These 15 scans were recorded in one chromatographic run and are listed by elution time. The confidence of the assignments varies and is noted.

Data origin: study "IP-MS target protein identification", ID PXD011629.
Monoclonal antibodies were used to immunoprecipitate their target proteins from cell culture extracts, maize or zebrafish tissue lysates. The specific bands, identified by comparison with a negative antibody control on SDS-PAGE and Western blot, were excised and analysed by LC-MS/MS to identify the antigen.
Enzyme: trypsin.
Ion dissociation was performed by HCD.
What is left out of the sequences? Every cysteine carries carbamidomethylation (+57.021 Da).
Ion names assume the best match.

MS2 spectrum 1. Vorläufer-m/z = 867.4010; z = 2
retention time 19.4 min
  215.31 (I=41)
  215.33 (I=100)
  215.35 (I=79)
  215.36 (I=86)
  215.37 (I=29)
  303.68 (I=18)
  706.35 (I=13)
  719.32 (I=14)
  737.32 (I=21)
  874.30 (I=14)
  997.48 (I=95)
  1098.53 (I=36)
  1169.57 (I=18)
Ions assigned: 706.35 = y8 | 997.48 = y11 +PGH | 1098.53 = y12 +T | 1169.57 = y13 +A | 737.32 = b8 | 719.32 = b8-H2O
Sequence: GDTPGHATPGHGGATSSAR - 60%

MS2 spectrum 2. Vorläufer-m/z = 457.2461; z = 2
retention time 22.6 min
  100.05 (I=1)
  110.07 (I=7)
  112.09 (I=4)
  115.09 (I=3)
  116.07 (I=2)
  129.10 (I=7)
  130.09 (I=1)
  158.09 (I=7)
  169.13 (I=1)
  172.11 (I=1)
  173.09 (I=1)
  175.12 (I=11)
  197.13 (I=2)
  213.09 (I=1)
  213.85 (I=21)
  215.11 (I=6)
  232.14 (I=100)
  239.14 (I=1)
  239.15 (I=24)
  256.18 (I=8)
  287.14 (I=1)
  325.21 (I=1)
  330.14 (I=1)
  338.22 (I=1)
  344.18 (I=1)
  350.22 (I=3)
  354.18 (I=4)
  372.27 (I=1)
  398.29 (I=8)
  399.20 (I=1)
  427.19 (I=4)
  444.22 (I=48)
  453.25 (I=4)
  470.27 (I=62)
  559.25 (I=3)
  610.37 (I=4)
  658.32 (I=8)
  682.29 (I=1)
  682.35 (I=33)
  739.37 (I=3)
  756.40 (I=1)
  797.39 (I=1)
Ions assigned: 175.12 = y1 +R | 232.14 = y2 +G | 444.22 = y4 +PD | 559.25 = y5 +D | 658.32 = y6 +V | 256.18 = b2 +VR | 470.27 = b4 +VD | 682.35 = b6 +PD | 739.37 = b7 +G | 158.09 = y1-NH3 | 215.11 = y2-NH3 | 330.14 = y3-NH3 | 427.19 = y4-NH3 | 797.39 = y7-NH3 | 399.20 = y7-NH3 2+ | 239.15 = b2-NH3 | 338.22 = b3-NH3 | 453.25 = b4-NH3 | 213.09 = internal DP | 112.09 = imm R-NH3
Sequence: VRVDPDGR - 99%

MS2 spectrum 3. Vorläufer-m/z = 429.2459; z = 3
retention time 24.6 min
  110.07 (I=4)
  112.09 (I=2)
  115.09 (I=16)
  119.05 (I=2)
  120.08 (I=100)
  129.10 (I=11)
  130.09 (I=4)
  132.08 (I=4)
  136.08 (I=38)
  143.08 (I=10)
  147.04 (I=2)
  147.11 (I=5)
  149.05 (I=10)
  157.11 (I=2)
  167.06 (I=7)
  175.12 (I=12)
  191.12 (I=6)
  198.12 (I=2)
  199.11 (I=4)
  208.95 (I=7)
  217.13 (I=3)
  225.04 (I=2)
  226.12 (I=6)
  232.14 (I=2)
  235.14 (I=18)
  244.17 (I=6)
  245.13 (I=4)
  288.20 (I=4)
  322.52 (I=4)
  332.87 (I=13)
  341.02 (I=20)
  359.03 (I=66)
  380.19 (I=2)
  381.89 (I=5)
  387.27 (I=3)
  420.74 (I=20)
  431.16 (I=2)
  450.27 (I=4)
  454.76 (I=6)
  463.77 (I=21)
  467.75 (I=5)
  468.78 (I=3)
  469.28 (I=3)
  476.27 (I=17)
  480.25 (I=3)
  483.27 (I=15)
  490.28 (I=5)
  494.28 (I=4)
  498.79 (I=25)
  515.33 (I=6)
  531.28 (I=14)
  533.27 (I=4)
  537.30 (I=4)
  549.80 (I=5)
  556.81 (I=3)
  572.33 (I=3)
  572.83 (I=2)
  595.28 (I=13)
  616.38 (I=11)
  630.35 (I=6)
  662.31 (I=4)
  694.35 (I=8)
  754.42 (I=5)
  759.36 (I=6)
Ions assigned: 175.12 = y1 +R | 288.20 = y2 +L | 515.33 = y4 +LN | 494.28 = y10 2+ | 469.28 = b6 | 157.11 = y1-H2O | 112.09 = imm R-NH3
Sequence: AGGLLGTGSGLNLR - 90%

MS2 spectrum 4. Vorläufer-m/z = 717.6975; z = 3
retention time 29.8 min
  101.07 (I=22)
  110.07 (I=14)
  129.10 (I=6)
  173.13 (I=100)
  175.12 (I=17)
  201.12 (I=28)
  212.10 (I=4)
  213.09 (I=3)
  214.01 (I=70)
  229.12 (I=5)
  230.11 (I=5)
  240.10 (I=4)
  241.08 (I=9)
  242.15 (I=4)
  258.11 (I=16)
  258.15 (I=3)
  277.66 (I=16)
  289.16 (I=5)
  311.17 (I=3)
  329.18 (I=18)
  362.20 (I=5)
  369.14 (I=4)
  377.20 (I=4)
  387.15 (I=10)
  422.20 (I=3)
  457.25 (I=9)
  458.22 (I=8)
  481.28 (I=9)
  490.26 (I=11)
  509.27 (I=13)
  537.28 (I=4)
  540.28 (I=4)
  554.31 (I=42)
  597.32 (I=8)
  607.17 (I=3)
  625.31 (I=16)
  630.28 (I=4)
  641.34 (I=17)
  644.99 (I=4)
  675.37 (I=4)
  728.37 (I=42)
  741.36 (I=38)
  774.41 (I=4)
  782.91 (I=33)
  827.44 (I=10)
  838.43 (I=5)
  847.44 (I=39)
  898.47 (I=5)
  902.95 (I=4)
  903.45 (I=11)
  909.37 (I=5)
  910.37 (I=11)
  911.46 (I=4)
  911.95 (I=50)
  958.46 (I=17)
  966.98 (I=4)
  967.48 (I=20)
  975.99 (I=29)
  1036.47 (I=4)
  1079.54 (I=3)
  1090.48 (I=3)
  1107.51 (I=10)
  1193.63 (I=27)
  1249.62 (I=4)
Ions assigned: 175.12 = y1 +R | 457.25 = y5 | 554.31 = y6 +P | 277.66 = y6 2+ | 641.34 = y7 +S | 728.37 = y8 +S | 827.44 = y9 +V | 898.47 = y10 +A | 1193.63 = y13 +PPT | 597.32 = y13 2+ | 675.37 = y14 2+ +R | 782.91 = y16 2+ +QS | 847.44 = y17 2+ +E | 911.95 = y18 2+ +E | 975.99 = y19 2+ +Q | 201.12 = b2 +SL | 329.18 = b3 +Q | 458.22 = b4 +E | 958.46 = b8 | 537.28 = y6-NH3 | 1079.54 = y12-NH3 | 540.28 = y12-NH3 2+ | 774.41 = y16-NH3 2+ | 838.43 = y17-H2O 2+ | 902.95 = y18-H2O 2+ | 903.45 = y18-NH3 2+ | 966.98 = y19-H2O 2+ | 967.48 = y19-NH3 2+ | 311.17 = b3-H2O | 173.13 = a2 | 212.10 = internal PGG | 230.11 = internal QE-CO | 240.10 = internal QE-H2O | 242.15 = internal LQ | 258.11 = internal QE | 258.15 = internal AVS | 369.14 = internal QEE-H2O | 387.15 = internal QEE | 101.07 = imm Q
Sequence: SLQEEQSRPPTAVSSPGGPAR - 99%

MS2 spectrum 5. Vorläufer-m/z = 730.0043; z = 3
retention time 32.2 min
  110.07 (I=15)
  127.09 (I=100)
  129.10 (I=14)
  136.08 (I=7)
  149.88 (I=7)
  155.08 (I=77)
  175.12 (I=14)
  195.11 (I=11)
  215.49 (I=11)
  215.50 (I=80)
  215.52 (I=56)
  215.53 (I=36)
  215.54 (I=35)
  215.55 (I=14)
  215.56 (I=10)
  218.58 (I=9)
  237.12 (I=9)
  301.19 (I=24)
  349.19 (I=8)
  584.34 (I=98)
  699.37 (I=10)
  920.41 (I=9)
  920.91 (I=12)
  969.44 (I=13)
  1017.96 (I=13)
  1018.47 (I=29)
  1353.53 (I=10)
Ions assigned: 301.19 = y3 +GPK | 584.34 = y6 +PSV | 699.37 = y7 +D | 920.41 = y17 2+ | 155.08 = b2 +GP | 349.19 = b4 +PP | 129.10 = y1-H2O | 127.09 = a2 | 195.11 = internal PP | 920.91 = y17 2+ iso1
Sequence: GPPPPPGDENREMDDPSVGPK - 90%

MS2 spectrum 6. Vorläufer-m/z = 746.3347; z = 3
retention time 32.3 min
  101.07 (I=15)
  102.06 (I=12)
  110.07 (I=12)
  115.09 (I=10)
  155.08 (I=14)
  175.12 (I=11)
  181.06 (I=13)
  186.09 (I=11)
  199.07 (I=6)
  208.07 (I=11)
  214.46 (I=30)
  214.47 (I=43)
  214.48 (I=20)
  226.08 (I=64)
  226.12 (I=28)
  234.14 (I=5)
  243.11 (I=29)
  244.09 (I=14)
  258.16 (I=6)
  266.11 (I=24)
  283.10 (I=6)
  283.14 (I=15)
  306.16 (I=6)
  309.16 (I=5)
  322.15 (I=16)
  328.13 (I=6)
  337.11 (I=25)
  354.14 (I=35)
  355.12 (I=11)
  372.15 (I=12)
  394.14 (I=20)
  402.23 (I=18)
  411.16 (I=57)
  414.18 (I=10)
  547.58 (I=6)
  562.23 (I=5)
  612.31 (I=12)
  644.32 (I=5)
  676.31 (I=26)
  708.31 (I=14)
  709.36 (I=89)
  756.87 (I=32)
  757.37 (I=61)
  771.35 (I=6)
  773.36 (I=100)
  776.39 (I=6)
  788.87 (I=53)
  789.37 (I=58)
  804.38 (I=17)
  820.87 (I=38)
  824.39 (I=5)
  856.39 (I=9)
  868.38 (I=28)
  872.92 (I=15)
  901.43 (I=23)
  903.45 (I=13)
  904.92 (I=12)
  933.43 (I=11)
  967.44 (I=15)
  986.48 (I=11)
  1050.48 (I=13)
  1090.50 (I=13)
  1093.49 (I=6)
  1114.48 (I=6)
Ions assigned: 175.12 = y1 +R | 322.15 = y2 +M(ox) | 676.31 = y5 +PQE | 773.36 = y6 +P | 967.44 = y8 +GH | 1114.48 = y9 +M(ox) | 708.31 = y12 2+ +GMI | 820.87 = y14 2+ +PQ | 856.39 = y15 2+ +A | 904.92 = y16 2+ +P | 933.43 = y17 2+ +G | 244.09 = b2 +EN | 372.15 = b3 +Q | 258.16 = y2-CH4SO | 562.23 = y4-NH3 | 612.31 = y5-CH4SO | 709.36 = y6-CH4SO | 903.45 = y8-CH4SO | 1050.48 = y9-CH4SO | 788.87 = y14-CH4SO 2+ | 824.39 = y15-CH4SO 2+ | 872.92 = y16-CH4SO 2+ | 901.43 = y17-CH4SO 2+ | 226.08 = b2-H2O | 354.14 = b3-H2O | 355.12 = b3-NH3 | 411.16 = b4-H2O | 102.06 = a1 | 226.12 = internal GPA | 283.14 = internal QGP | 414.18 = internal PQGM | 101.07 = imm Q | 110.07 = imm H | 789.37 = y14-CH4SO 2+ iso1
Sequence: ENQGPAPQGMIM(ox)GHPPQEM(ox)R - 90% / ENQGPAPQGM(ox)IMGHPPQEM(ox)R - 5%
Positional isomers that this scan does not fully resolve.

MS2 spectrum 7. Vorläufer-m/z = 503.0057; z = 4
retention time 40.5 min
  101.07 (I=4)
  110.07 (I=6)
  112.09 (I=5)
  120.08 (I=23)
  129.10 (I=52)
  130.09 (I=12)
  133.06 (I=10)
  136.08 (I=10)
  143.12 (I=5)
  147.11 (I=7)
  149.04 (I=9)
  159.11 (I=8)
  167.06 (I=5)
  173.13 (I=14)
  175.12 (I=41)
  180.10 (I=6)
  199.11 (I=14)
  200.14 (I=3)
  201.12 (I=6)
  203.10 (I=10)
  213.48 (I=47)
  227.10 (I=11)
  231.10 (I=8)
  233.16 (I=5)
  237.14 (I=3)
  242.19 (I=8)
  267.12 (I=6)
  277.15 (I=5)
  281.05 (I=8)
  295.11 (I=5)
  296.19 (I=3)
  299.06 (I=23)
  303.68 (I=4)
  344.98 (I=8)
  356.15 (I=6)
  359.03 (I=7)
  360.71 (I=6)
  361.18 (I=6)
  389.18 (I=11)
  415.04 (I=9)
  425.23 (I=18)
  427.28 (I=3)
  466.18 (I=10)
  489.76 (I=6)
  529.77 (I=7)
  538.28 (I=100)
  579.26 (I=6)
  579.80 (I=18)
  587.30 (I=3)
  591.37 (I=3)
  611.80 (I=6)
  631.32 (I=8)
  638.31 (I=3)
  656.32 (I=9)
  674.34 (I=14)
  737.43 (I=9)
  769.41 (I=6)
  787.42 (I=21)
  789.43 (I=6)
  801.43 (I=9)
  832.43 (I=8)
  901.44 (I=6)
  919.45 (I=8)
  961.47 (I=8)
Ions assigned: 175.12 = y1 +R | 591.37 = y4 +FLR | 296.19 = y4 2+ | 360.71 = y5 2+ +E | 425.23 = y6 2+ +E | 489.76 = y7 2+ +E | 538.28 = y8 2+ +P | 611.80 = y9 2+ +M(ox) | 242.19 = b2 +LK | 587.30 = b5 +TED | 674.34 = b6 +S | 787.42 = b7 +L | 427.28 = y3-NH3 | 832.43 = y6-NH3 | 961.47 = y7-NH3 | 529.77 = y8-NH3 2+ | 579.80 = y9-CH4SO 2+ | 656.32 = b6-H2O | 769.41 = b7-H2O | 356.15 = internal PEE | 112.09 = imm R-NH3 | 120.08 = imm F
Sequence: LKTEDSLM(ox)PEEEFLRR - 98%

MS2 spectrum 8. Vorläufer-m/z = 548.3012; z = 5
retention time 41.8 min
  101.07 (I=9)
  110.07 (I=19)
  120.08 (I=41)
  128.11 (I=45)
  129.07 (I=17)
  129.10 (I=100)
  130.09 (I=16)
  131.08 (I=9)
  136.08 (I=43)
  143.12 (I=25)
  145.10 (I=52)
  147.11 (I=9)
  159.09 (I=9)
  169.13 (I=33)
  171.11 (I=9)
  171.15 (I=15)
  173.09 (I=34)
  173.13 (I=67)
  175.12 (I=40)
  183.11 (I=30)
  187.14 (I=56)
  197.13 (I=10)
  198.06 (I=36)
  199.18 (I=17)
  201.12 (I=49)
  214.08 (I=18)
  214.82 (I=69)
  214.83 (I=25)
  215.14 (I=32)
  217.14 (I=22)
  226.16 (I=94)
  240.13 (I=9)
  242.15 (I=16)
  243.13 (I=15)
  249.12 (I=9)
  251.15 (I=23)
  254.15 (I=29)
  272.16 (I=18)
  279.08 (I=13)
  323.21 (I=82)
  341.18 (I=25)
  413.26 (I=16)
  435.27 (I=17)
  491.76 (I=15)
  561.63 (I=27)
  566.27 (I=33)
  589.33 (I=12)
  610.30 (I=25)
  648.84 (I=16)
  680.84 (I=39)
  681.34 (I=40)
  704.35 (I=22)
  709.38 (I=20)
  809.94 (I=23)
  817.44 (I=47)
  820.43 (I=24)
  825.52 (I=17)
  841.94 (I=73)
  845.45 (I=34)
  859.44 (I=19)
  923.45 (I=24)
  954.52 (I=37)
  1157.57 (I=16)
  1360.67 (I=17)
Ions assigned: 175.12 = y1 +R | 566.27 = y4 +PYM | 923.45 = y7 +PLM(ox) | 1360.67 = y11 | 680.84 = y11 2+ | 841.94 = y14 2+ +PPK | 561.63 = y14 3+ | 954.52 = y16 2+ +PK | 201.12 = b2 +VT | 272.16 = b3 +A | 648.84 = y11-CH4SO 2+ | 809.94 = y14-CH4SO 2+ | 183.11 = b2-H2O | 254.15 = b3-H2O | 341.18 = b4-H2O | 173.13 = a2 | 323.21 = internal PKP | 136.08 = imm Y | 681.34 = y11 2+ iso1
Sequence: VTASSGITIPKPPKPPDKPLM(ox)PYMR - 90%

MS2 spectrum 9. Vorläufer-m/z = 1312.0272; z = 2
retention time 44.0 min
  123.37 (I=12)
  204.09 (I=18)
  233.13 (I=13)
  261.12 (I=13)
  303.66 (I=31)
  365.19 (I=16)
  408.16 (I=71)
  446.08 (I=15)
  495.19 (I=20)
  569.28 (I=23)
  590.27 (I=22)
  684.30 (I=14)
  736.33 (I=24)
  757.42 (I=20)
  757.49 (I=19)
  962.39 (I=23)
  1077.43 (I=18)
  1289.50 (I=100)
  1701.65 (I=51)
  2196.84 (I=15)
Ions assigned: 365.19 = y3 +SMK | 569.28 = y5 +GF | 684.30 = y6 +D | 962.39 = y8 +YD | 1077.43 = y9 +D | 1289.50 = y11 +PD | 1701.65 = y15 | 261.12 = y2-NH3 | 408.16 = internal PYM(ox) | 495.19 = internal PYM(ox)S | 736.33 = internal PYM(ox)SIQ
Sequence: GEPYM(ox)SIQPAEDPDDYDDGFSMK - 90%

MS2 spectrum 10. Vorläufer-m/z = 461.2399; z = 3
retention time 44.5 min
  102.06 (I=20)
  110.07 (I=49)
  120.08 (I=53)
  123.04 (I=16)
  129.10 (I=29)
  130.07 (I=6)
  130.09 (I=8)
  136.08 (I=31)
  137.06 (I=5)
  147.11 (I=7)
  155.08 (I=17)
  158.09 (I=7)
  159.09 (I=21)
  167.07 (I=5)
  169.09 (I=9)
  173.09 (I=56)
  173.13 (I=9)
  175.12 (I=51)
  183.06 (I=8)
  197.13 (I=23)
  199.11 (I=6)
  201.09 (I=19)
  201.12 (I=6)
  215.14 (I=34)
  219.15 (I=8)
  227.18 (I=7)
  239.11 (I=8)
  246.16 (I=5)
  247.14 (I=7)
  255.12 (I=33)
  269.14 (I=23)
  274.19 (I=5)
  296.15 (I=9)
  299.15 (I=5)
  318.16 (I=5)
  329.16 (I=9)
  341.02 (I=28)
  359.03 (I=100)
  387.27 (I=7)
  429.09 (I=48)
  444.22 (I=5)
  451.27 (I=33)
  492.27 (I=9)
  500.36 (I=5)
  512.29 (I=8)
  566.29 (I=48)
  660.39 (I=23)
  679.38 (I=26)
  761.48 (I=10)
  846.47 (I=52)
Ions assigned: 175.12 = y1 +R | 274.19 = y2 +V | 387.27 = y3 +L | 500.36 = y4 +L | 660.39 = y5 +C | 846.47 = y6 +W | 492.27 = y7 2+ +H | 201.09 = b2 +AE | 158.09 = y1-NH3 | 173.09 = a2 | 102.06 = imm E | 110.07 = imm H | 159.09 = imm W
Sequence: AEPTHWCLLVR - 99%

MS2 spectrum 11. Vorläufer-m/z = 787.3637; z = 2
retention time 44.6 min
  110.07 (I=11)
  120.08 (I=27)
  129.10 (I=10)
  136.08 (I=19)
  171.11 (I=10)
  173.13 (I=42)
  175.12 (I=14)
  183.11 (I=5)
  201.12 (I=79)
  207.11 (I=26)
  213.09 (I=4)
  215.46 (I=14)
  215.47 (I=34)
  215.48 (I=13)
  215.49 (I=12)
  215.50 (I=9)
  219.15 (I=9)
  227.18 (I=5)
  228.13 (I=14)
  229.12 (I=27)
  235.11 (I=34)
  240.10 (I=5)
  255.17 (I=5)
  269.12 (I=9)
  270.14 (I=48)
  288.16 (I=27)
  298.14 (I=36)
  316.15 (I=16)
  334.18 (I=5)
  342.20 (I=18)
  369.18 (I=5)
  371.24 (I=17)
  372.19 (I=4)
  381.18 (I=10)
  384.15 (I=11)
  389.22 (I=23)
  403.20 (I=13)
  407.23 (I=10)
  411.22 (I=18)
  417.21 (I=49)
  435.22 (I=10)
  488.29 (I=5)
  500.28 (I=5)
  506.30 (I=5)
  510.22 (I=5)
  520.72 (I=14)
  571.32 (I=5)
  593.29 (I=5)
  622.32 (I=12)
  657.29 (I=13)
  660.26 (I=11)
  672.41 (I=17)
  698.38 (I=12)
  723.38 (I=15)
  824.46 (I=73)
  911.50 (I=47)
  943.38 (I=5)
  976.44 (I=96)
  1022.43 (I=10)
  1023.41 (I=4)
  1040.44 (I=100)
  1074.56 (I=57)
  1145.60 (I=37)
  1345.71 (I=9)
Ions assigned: 381.18 = y3 +M(ox)SK | 510.22 = y4 +E | 657.29 = y5 +F | 943.38 = y8 +GND | 1040.44 = y9 +P | 520.72 = y9 2+ | 201.12 = b2 +SL | 288.16 = b3 +S | 435.22 = b4 +F | 129.10 = y1-H2O | 593.29 = y5-CH4SO | 976.44 = y9-CH4SO | 1022.43 = y9-H2O | 1023.41 = y9-NH3 | 183.11 = b2-H2O | 270.14 = b3-H2O | 417.21 = b4-H2O | 173.13 = a2 | 407.23 = a4 | 269.12 = internal PGN | 334.18 = internal SFV | 384.15 = internal PGND | 660.26 = internal PGNDFE | 120.08 = imm F
Sequence: SLSFVPGNDFEM(ox)SK - 99%

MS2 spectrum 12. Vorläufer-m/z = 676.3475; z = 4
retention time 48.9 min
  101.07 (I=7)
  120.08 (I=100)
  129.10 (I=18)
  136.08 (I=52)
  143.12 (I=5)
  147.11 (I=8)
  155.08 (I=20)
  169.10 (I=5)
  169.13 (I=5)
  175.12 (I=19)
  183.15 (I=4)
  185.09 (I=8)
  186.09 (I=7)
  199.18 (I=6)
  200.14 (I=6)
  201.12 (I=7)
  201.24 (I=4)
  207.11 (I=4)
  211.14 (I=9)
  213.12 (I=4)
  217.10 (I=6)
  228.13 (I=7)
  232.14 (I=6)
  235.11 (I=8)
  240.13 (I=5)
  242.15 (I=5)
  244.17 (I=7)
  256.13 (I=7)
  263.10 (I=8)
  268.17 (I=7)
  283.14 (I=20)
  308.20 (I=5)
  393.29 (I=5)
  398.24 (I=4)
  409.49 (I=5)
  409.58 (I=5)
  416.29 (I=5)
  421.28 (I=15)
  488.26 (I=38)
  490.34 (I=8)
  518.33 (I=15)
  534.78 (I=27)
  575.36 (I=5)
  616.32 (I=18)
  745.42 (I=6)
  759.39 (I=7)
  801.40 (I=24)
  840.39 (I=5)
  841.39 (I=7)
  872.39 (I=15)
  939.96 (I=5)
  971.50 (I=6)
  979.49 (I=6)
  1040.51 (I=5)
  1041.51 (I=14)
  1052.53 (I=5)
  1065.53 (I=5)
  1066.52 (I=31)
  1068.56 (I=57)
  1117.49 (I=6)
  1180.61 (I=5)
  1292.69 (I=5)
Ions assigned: 175.12 = y1 +R | 232.14 = y2 +G | 488.26 = y5 +GAQ | 616.32 = y6 +Q | 801.40 = y8 +GQ | 971.50 = y10 +GL | 1068.56 = y11 +P | 534.78 = y11 2+ | 169.10 = b2 +AP | 872.39 = b8 | 1117.49 = b11 +STG | 155.08 = internal GP | 183.15 = internal PL-CO | 186.09 = internal GQ | 211.14 = internal PL | 228.13 = internal GLG | 256.13 = internal TGP | 268.17 = internal IPG | 308.20 = internal PPL | 421.28 = internal PPLI | 518.33 = internal PPPLI | 575.36 = internal PPLIPG | 101.07 = imm Q | 120.08 = imm F
Sequence: APFNQEGQSTGPPPLIPGLGQQGAQGR - 90%

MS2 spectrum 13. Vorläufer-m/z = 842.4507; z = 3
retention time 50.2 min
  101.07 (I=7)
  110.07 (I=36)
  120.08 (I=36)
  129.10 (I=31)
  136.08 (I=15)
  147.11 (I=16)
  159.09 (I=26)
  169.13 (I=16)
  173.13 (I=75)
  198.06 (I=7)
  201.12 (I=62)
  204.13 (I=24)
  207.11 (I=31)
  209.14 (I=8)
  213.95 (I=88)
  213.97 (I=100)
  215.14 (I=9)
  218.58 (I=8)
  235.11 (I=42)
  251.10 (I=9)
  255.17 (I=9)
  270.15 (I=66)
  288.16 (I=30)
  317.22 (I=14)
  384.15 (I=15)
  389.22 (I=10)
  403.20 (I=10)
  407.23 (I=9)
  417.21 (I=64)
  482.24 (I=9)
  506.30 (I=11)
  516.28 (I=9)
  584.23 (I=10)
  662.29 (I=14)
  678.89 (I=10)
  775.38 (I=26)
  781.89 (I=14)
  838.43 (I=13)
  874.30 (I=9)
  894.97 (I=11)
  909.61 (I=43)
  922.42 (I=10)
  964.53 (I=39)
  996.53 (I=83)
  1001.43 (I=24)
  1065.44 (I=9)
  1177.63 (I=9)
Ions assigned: 147.11 = y1 +K | 204.13 = y2 +G | 317.22 = y3 +L | 909.61 = y9 | 996.53 = y19 2+ | 201.12 = b2 +SL | 288.16 = b3 +S | 129.10 = y1-H2O | 964.53 = y19-CH4SO 2+ | 270.15 = b3-H2O | 417.21 = b4-H2O | 516.28 = b5-H2O | 173.13 = a2 | 207.11 = internal SF-CO | 235.11 = internal SF | 384.15 = internal PGND | 584.23 = internal PGNDAE | 110.07 = imm H | 120.08 = imm F
Sequence: SLSFVPGNDAEM(ox)SKHPGLVLILGK - 90%

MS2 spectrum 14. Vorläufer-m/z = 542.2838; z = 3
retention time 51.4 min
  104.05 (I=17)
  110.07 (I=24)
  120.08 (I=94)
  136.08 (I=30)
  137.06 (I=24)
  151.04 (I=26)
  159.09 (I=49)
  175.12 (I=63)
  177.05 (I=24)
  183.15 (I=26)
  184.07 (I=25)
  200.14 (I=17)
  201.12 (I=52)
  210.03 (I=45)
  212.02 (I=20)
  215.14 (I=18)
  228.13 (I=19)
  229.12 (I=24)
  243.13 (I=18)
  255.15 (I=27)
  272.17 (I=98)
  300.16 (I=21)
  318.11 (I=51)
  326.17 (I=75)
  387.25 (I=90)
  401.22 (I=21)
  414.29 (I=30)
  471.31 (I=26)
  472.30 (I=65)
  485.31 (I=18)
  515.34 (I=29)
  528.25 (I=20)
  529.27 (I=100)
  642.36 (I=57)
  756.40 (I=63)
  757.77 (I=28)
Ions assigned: 175.12 = y1 +R | 272.17 = y2 +P | 401.22 = y3 +E | 529.27 = y4 +Q | 642.36 = y5 +I | 756.40 = y6 +N | 318.11 = b3 +MGE | 528.25 = b5 +LP | 255.15 = y2-NH3 | 300.16 = internal GEL | 326.17 = internal PLD | 104.05 = imm M
Sequence: MGELPLDINIQEPR - 99%

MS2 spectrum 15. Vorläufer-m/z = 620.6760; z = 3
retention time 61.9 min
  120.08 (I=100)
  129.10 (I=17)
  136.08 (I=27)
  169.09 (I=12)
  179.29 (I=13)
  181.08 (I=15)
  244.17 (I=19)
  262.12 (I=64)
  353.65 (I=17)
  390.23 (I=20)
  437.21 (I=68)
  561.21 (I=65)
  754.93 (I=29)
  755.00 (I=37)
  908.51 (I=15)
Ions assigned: 390.23 = y3 +KDK | 908.51 = y7 | 262.12 = b2 +FN | 129.10 = y1-H2O | 120.08 = imm F | 136.08 = imm Y
Sequence: FNVLLTTYEYIIKDK - 30% / FNVLITTYEYIIKDK - 30%
I/L variants: identical fragment masses.